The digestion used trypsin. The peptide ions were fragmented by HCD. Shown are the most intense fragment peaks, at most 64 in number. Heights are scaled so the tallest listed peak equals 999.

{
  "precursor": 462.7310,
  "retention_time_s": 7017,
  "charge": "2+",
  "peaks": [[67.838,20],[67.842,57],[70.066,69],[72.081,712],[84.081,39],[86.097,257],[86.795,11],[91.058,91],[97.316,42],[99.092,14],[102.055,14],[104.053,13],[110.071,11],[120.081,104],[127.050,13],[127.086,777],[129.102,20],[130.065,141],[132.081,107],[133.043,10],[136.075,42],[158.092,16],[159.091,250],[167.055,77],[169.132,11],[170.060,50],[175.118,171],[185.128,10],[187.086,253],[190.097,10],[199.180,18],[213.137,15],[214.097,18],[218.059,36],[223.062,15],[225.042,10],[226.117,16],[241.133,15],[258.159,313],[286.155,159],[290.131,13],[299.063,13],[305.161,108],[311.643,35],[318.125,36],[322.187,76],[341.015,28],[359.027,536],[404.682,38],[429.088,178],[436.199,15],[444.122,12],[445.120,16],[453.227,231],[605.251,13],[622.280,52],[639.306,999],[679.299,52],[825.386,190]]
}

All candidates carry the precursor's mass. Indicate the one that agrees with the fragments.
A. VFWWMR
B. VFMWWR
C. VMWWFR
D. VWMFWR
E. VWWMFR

E.

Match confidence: 99%
Annotation: 639.306 = y4; 72.081 = V immonium; 258.159 = a2; 159.091 = W immonium; 453.227 = y3; 825.386 = y5; 175.118 = y1; 286.155 = b2; 305.161 = y2-NH3; 120.081 = F immonium; 322.187 = y2; 622.280 = y4-NH3; 404.682 = y5-NH3++; 318.125 = internal-WM; 311.643 = y4-NH3++; 158.092 = y1-NH3; 436.199 = y3-NH3; 104.053 = M immonium; 290.131 = internal-WM-CO